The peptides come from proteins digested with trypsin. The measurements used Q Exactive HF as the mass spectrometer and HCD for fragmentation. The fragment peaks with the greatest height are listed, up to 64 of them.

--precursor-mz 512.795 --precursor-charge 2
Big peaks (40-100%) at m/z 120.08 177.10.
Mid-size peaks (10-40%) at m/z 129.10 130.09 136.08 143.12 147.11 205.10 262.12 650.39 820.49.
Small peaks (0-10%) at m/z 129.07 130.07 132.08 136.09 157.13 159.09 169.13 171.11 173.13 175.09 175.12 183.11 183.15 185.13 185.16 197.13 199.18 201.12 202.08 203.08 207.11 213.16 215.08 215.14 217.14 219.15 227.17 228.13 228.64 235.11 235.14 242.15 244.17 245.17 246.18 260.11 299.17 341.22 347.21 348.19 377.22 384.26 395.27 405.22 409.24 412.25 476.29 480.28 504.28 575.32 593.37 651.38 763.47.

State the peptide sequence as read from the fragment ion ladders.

Precursor m/z = 512.795, charge = 2+, neutral mass = 1023.575 Da.

We read the y series from the C-terminus, starting from water plus a proton (19.018):
y1 147.11: +128.09 = K
y2 246.18: +99.07 = V
y3 409.24: +163.06 = Y
y4 480.28: +71.04 = A
y5 593.37: +113.09 = L/I
y6 650.39: +57.02 = G
y7 763.47: +113.08 = L/I
y8 820.49: +57.02 = G
Beyond the last y ion, up to the whole peptide (MH+): 204.09 = a gap that fits F + G (order open)

Series: b; read from: N-terminus; start: a proton (1.007):
b2 205.10: +204.09 = a gap that fits F + G (order open)
b3 262.12: +57.02 = G

Result: <204.09>GLGLAYVK, incomplete where a mass is shown. Leu and Ile weigh the same, so both are written L.

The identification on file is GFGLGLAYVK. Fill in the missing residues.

Gap 204.09 -> GF (204.090)
Peptide mass: 1023.575 Da (calculated).

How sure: almost certain, 99%
Labelled peaks:
m/z 120.08: Imm-F
m/z 129.10: y1-H2O
m/z 130.09: y1-NH3
m/z 136.08: Imm-Y
m/z 143.12: internal-GL-CO
m/z 147.11: y1
m/z 157.13: internal-LA-CO
m/z 171.11: internal-GL
m/z 177.10: a2
m/z 185.13: internal-LA
m/z 205.10: b2
m/z 207.11: internal-AY-CO
m/z 228.13: internal-GLG
m/z 235.11: internal-AY
m/z 242.15: internal-GLA
m/z 246.18: y2
m/z 262.12: b3
m/z 341.22: internal-GLGL
m/z 348.19: internal-LAY
m/z 409.24: y3
m/z 480.28: y4
m/z 504.28: prec-NH3++
m/z 593.37: y5
m/z 650.39: y6
m/z 763.47: y7
m/z 820.49: y8